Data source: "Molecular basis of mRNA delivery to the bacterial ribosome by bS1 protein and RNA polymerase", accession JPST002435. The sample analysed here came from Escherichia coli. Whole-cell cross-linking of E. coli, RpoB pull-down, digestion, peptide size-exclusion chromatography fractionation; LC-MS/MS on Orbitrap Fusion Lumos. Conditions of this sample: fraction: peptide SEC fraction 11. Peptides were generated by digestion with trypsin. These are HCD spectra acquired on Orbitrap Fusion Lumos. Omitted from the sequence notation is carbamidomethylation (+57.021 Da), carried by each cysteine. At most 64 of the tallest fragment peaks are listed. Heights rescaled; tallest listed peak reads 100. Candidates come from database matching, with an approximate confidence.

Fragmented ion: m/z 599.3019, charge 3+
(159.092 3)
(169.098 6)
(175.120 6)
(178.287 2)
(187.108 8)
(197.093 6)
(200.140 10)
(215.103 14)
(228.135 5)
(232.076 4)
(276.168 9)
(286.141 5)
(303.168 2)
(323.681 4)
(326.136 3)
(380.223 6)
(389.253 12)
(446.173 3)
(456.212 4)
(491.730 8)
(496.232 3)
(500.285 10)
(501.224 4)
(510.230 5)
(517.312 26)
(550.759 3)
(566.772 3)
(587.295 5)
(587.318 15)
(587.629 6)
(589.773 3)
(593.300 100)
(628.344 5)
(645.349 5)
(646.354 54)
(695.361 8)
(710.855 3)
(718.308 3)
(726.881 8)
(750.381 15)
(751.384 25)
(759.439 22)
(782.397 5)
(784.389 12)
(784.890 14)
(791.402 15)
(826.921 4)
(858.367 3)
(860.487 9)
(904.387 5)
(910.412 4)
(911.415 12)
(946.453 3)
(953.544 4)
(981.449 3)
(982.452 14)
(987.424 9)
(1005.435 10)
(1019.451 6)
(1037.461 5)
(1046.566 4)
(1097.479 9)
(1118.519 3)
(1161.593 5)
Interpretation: E(+14.02)AEYKDWTIEQITR
Chance of being right: 90%
Could also be: nothing close
Theoretical neutral mass: 1794.8788 Da
Precursor mass error: +2.8 ppm
Intensity explained: 59%
Bonds covered: 13 of 13
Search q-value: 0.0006
Protein: Tryptophanase (tnaA, Q8XB34)
Protein's organism: Escherichia coli
Order taken from the database: none
Annotated peaks: y1 175.120; y2 276.168; y3 389.253; y4 517.312; y5 646.354; y5++ 323.681; y6 759.439; y6++ 380.223; y7 860.487; y8 1046.566; y9 1161.593; y10++ 645.349; y11++ 726.881; y12++ 791.402; y13++ 826.921; b2 215.103; b8 1037.461; y4-NH3 500.285; y5-H2O 628.344; y12-H2O++ 782.397; b2-H2O 197.093; b3-H2O 326.136; b8-H2O 1019.451; b8-H2O++ 510.230; b9-H2O++ 566.772; a2 187.108; p-H2O+++ 593.300; imm. W 159.092